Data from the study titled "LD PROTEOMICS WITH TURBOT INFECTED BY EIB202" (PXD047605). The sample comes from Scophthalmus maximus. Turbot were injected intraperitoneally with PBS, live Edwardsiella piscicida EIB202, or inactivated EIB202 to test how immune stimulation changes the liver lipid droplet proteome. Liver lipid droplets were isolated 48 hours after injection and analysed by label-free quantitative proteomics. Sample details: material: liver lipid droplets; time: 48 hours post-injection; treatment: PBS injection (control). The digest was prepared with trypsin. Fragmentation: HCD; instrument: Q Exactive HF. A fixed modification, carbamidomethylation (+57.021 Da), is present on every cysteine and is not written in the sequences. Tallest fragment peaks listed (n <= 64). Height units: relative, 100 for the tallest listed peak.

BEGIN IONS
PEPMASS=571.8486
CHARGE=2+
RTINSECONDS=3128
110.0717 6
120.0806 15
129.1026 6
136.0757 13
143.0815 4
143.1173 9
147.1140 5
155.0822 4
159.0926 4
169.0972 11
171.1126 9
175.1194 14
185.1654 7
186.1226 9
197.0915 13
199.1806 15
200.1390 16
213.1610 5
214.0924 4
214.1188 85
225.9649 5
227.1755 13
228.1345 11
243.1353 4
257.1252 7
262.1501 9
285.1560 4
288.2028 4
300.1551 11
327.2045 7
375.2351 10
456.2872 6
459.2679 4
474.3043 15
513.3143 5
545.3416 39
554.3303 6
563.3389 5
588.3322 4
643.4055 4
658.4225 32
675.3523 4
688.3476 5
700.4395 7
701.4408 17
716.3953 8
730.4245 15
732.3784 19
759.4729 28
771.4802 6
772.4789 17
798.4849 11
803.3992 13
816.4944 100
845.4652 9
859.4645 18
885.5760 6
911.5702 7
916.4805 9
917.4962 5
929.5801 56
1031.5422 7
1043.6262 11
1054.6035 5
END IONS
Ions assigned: y1 +R at 175.1194; y2 +S at 262.1501; y3 +L at 375.2351; y4 +V at 474.3043; y5 +A at 545.3416; y6 +L at 658.4225; y7 +T at 759.4729; y8 +G at 816.4944; y9 +L at 929.5801; y10 +N at 1043.6262; b2 +VN at 214.1188; b3 +L at 327.2045; y8-H2O at 798.4849; y9-H2O at 911.5702; y10-H2O++ at 513.3143; b2-NH3 at 197.0915; a2 at 186.1226; precursor-NH3++ at 563.3389; int. LG-CO at 143.1173; int. LG at 171.1126; int. VL-CO at 185.1654; int. NL-CO at 200.1390; int. VL at 213.1610; int. NL at 228.1345; int. NLG at 285.1560
First choice: VNLGTLAVLSR - 0.99
Molecular formula: C50H91N15O15
Theoretical neutral mass: 1141.6819 Da
Error: +0.6 ppm
Matched intensity: 61%
Bond coverage: 10 of 10
Residues whose order the peaks leave open: none